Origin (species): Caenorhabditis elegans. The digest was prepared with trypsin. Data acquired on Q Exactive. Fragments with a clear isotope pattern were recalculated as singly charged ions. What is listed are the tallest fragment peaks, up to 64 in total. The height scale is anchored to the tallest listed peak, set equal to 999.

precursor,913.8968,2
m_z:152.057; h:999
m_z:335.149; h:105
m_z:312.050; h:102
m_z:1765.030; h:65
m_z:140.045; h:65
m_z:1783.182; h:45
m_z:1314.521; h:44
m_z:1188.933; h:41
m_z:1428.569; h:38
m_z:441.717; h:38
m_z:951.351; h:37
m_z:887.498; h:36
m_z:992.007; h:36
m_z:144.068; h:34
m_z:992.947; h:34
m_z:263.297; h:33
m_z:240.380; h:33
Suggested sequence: VLGENYSIQDEEDC[Carbamidomethyl]R
Est. probability: 0.90
Also possible: nothing close
PTMs: carbamidomethylation on C14
Calculated monoisotopic mass: 1825.7789 Da
Precursor error: +0.1 ppm
Matched intensity: 13%
Bond coverage: 4 of 14
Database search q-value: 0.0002
Peak assignments: [(335.149, "y2"), (951.351, "y7"), (1314.521, "y10"), (1428.569, "y11")]